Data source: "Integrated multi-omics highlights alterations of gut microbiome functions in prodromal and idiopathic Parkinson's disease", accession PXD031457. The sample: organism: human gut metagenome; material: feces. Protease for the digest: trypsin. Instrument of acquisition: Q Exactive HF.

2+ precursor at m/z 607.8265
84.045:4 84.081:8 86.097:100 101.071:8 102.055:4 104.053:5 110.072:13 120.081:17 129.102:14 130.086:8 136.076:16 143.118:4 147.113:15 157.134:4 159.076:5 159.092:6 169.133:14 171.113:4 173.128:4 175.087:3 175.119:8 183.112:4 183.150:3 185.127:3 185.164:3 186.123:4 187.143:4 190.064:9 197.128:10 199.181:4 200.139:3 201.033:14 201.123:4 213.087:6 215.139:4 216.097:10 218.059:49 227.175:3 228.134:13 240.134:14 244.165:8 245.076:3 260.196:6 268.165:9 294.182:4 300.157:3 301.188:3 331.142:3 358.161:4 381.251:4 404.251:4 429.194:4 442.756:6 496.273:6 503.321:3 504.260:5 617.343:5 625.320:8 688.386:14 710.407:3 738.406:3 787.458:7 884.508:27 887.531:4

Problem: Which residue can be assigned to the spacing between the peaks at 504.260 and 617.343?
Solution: Observed difference: 113.083. Matching residue: leucine or isoleucine (L/I). Residue mass: 113.084.

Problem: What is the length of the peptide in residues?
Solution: The peptide has 11 residues.

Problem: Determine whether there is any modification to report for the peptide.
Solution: Yes. Modification(s): carbamidomethylation on C2.

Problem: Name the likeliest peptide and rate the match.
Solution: GC(cam)LPVALDELK (confident, 99%)

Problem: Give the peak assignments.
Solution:
- 84.05: E-H2O immonium
- 84.08: K-NH3 immonium
- 86.10: L/I immonium
- 102.06: E immonium
- 129.10: y(1)-H2O
- 130.09: y(1)-NH3
- 143.12: internal VA-CO
- 147.11: y(1)
- 157.13: internal AL-CO
- 169.13: internal PV-CO
- 171.11: internal VA
- 185.13: internal AL
- 190.06: a(2)
- 197.13: internal PV
- 218.06: b(2)
- 245.08: internal DE
- 260.20: y(2)
- 268.17: internal PVA
- 300.16: internal ALD
- 331.14: b(3)
- 358.16: internal LDE
- 381.25: internal LPVA
- 429.19: internal ALDE
- 442.76: y(8)++
- 496.27: internal PVALD
- 504.26: y(4)
- 617.34: y(5)
- 625.32: internal PVALDE
- 688.39: y(6)
- 787.46: y(7)
- 884.51: y(8)

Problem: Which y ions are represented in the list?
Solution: y1, y2, y4, y5, y6, y7 and y8.

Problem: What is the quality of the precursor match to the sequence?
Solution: Expected m/z 607.8261; deviation +0.6 ppm.